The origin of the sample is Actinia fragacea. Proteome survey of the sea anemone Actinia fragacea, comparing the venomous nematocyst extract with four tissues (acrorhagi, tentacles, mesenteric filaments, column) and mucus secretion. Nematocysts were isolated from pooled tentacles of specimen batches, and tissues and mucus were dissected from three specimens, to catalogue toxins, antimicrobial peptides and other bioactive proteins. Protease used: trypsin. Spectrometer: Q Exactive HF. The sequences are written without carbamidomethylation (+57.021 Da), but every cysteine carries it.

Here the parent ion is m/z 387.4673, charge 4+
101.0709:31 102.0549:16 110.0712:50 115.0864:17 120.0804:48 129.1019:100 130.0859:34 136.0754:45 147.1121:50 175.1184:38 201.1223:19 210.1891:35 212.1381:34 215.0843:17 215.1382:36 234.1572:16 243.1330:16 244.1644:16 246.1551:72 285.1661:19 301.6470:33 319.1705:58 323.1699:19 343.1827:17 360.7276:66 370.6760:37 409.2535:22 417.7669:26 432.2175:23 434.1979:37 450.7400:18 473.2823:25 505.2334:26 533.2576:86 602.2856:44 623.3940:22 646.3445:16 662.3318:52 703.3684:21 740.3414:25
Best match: RQPIKPPQPADGSR (prob. 99%)
Modified residues: none | Monoisotopic mass: 1545.8376 Da | Precursor mass error: +1.6 ppm | Backbone bonds with an ion: 9 of 13 | Residues the ladder does not order: R1-Q2, P3-K5, G12-S13
Peaks accounted for:
y1 175.1184
y3 319.1705
y4 434.1979
y5 505.2334
y6 602.2856
y6(2+) 301.6470
b2 285.1661
b5 623.3940
b6(2+) 360.7276
b7(2+) 409.2535
b8(2+) 473.2823
internal PPQ 323.1699
immonium Q 101.0709